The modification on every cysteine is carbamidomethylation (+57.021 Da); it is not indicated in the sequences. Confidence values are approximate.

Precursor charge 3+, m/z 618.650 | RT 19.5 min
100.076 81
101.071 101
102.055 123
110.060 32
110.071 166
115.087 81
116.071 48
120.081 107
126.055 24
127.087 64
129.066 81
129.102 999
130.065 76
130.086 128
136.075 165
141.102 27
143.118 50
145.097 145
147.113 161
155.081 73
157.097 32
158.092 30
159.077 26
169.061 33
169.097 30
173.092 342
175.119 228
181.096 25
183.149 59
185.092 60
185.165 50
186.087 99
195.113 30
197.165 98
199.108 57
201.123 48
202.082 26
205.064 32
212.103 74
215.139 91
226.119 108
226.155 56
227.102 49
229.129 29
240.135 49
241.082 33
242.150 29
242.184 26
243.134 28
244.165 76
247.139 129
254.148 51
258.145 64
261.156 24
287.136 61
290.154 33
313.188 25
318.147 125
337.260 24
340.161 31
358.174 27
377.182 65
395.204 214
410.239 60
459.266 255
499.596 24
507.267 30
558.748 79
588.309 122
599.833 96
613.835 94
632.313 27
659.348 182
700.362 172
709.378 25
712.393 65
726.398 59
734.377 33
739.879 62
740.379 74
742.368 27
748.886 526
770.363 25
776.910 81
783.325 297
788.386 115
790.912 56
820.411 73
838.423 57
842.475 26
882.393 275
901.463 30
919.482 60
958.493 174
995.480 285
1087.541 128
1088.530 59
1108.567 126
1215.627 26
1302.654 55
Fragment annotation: y1 +R at 175.119, y5 at 459.266, y6 +E at 588.309, y7 +A at 659.348, y8 +E at 788.386, y9 +L at 901.463, y10 +G at 958.493, y11 +E at 1087.541, y12 +K at 1215.627, y13 +S at 1302.654, y14++ +P at 700.362, y15++ +P at 748.886, b2 +AT at 173.092, b4 +GQ at 358.174, y1-NH3 at 158.092, y15-H2O++ at 739.879, y15-NH3++ at 740.379, b2-H2O at 155.081, b3-H2O at 212.103, b4-H2O at 340.161, a2 at 145.097, internal-TGQ at 287.136, internal-PSK at 313.188, internal-PPSK at 410.239, imm Q at 101.071, imm E at 102.055
Candidate sequences: {"ATGQPPSKEGLEAEGGGLR": "high, 99%"}
Chemical formula: C77H128N24O29; Theoretical neutral mass: 1852.9279 Da; Matched intensity: 34%; Protein match: RNA exonuclease 1 homolog (REXO1, Q8N1G1); Precursor neutral mass: 1852.928 Da; Residues whose order the peaks leave open: A1-T2, G3-Q4, G15-L18

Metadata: Organism(s): Homo sapiens. Experimental condition: strain: primary human umbilical vein endothelial cells (HUVEC); material: cells; extract: nuclear protein fraction; treatment: untreated control; method: Q Exactive, data-dependent label-free. The protein sample was treated with trypsin for digestion. MS2 fragmentation method: HCD.